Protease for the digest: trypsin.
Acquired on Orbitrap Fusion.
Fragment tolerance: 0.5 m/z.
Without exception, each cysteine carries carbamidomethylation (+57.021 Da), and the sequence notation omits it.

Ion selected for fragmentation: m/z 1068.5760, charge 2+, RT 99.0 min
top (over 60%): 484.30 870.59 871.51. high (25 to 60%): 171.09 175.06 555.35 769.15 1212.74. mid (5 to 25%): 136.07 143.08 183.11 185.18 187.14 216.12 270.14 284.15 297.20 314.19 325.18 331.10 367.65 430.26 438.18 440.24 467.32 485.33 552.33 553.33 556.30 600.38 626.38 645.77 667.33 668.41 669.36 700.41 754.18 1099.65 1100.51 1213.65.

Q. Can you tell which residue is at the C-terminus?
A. R, that is, arginine.

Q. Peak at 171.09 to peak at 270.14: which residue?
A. The two peaks differ by 99.05; this matches valine (V), residue mass 99.07.

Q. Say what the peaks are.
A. 143.08 [a2]; 171.09 [b2]; 175.06 [y1]; 270.14 [b3]; 467.32 [b5-H2O or y4-NH3]; 484.30 [y4]; 555.35 [y5]; 556.30 [y5 M+1]; 600.38 [b6]; 626.38 [y6]; 754.18 [b8]; 769.15 [y15++]; 870.59 [y8]; 871.51 [y8 M+1]; 1099.65 [y10]; 1212.74 [y11]; 1213.65 [y11 M+1]

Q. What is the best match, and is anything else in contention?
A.
1) AVVSQDPGGLINDPFAAPLVR: 0.99

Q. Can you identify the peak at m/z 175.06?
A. m/z 175.06 is assigned as y1, that is, the last residue (R), charge 1+.